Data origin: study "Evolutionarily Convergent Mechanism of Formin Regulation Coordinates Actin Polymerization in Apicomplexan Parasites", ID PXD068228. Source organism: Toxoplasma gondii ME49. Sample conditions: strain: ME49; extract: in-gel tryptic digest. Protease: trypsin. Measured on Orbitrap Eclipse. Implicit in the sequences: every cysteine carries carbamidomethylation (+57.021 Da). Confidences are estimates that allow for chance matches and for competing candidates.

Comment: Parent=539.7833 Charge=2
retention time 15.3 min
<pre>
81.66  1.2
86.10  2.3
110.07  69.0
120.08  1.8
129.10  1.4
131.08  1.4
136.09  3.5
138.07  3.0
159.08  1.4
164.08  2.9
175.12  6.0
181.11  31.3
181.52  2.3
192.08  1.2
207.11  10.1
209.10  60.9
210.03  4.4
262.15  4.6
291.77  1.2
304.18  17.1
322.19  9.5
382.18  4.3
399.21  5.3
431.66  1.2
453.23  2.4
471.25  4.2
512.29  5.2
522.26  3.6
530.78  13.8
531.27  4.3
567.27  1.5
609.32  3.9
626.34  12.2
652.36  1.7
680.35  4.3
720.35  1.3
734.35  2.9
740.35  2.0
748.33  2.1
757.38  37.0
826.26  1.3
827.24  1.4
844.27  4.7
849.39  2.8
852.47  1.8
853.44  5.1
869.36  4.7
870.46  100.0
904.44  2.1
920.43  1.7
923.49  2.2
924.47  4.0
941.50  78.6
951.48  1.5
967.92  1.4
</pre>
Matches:
1) HALMNLHSR (prob. 99%)
Elemental formula: C45H75N17O12S; Explained intensity: 88%; Bonds covered: 8 of 8; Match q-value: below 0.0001; Source protein: RNA recognition motif-containing protein (TGME49_290660, S8F3H0); Position in protein: 69-77; Protein's organism: Toxoplasma gondii; Observed mass: 1077.552 Da
Assigned peaks:
175.12  y1
262.15  y2
399.21  y3
512.29  y4
626.34  y5
757.38  y6
870.46  y7
941.50  y8
471.25  y8^2
209.10  b2
322.19  b3
453.23  b4
567.27  b5
680.35  b6
904.44  b8
382.18  y3-17
609.32  y5-17
740.35  y6-17
853.44  y7-17
923.49  y8-18
924.47  y8-17
304.18  b3-18
181.11  a2
652.36  a6
530.78  precursor-18^2
531.27  precursor-17^2
86.10  imm(L/I)
110.07  imm(H)